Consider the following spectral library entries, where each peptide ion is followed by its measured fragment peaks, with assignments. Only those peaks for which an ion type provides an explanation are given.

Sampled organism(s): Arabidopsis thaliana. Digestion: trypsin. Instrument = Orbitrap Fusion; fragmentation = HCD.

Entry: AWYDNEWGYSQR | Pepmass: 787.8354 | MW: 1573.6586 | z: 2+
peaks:
(136.076 m/z, 31) = immonium Y
(159.091 m/z, 18) = immonium W
(175.119 m/z, 18) = y1
(216.098 m/z, 3) = int(SQ)
(230.129 m/z, 62) = a2
(244.093 m/z, 5) = int(NE)
(251.101 m/z, 4) = int(YS)
(258.124 m/z, 79) = b2
(279.098 m/z, 6) = int(YD)
(286.151 m/z, 4) = y2-NH3
(303.179 m/z, 5) = y2
(373.182 m/z, 5) = y3-NH3
(390.210 m/z, 31) = y3
(393.141 m/z, 5) = int(YDN)
(421.187 m/z, 4) = b3
(465.177 m/z, 6) = int(WYD)
(522.183 m/z, 11) = int(YDNE)
(553.273 m/z, 16) = y4
(593.268 m/z, 4) = y5-NH3
(610.294 m/z, 81) = y5
(633.229 m/z, 5) = b5-NH3
(650.764 m/z, 4) = y10-NH3 2+
(762.278 m/z, 6) = b6-NH3
(779.326 m/z, 10) = parent-NH3 2+
(796.373 m/z, 100) = y6
(907.402 m/z, 7) = y7-H2O
(925.415 m/z, 28) = y7
(1022.430 m/z, 8) = y8-NH3
(1039.457 m/z, 60) = y8
(1136.472 m/z, 3) = y9-H2O
(1137.457 m/z, 10) = y9-NH3
(1154.483 m/z, 83) = y9
(1299.527 m/z, 5) = y10-H2O
(1300.529 m/z, 7) = y10-NH3
(1317.545 m/z, 100) = y10
$$$$
Confidence: almost certain

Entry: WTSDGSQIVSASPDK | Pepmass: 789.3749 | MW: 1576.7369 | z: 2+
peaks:
(129.102 m/z, 51) = y1-H2O
(147.113 m/z, 11) = y1
(159.076 m/z, 6) = int(SA)
(159.092 m/z, 100) = immonium W
(213.087 m/z, 6) = int(PD)
(260.140 m/z, 31) = a2
(262.140 m/z, 8) = y2
(270.124 m/z, 13) = b2-H2O
(288.135 m/z, 22) = b2
(341.183 m/z, 11) = y3-H2O
(357.157 m/z, 11) = b3-H2O
(359.193 m/z, 72) = y3
(386.207 m/z, 7) = int(GSQI)
(446.225 m/z, 52) = y4
(517.263 m/z, 23) = y5
(604.295 m/z, 89) = y6
(703.365 m/z, 64) = y7
(780.368 m/z, 7) = parent-H2O 2+
(816.447 m/z, 38) = y8
(875.383 m/z, 6) = b8
(927.480 m/z, 7) = y9-NH3
(944.509 m/z, 16) = y9
(1031.535 m/z, 20) = y10
(1088.558 m/z, 42) = y11
(1203.588 m/z, 30) = y12
(1272.604 m/z, 9) = y13-H2O
(1290.618 m/z, 98) = y13
(1391.665 m/z, 36) = y14
$$$$
Confidence: almost certain

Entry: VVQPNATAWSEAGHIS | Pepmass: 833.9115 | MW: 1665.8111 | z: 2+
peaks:
(101.071 m/z, 51) = immonium Q
(110.071 m/z, 23) = immonium H
(171.149 m/z, 66) = a2
(199.144 m/z, 45) = b2
(212.103 m/z, 17) = int(PN)
(228.135 m/z, 21) = int(VQ)
(283.140 m/z, 18) = int(PNA)
(327.204 m/z, 26) = b3
(356.192 m/z, 14) = y3
(413.216 m/z, 13) = y4
(484.252 m/z, 16) = y5
(595.288 m/z, 20) = y6-H2O
(613.296 m/z, 12) = y6
(641.306 m/z, 10) = int(PNATAW)
(670.822 m/z, 23) = y13 2+
(700.326 m/z, 39) = y7
(725.841 m/z, 13) = y14-H2O 2+
(726.343 m/z, 14) = y14-H2O 2+ isotope
(886.409 m/z, 38) = y8
(957.445 m/z, 28) = y9
(1058.497 m/z, 30) = y10
(1129.522 m/z, 14) = y11
(1322.618 m/z, 13) = y13-H2O
(1340.626 m/z, 100) = y13
(1451.646 m/z, 11) = y14-NH3
$$$$
Confidence: almost certain

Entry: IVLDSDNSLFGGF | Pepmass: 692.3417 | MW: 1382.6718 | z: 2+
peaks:
(115.051 m/z, 7) = int(GG)
(120.081 m/z, 93) = immonium F
(166.086 m/z, 100) = y1
(185.164 m/z, 36) = a2
(205.097 m/z, 9) = y2-H2O
(213.160 m/z, 28) = b2
(223.108 m/z, 37) = y2
(262.119 m/z, 20) = y3-H2O
(280.128 m/z, 17) = y3
(427.199 m/z, 17) = y4
(826.395 m/z, 16) = b8-H2O
(844.401 m/z, 15) = b8
$$$$
Confidence: almost certain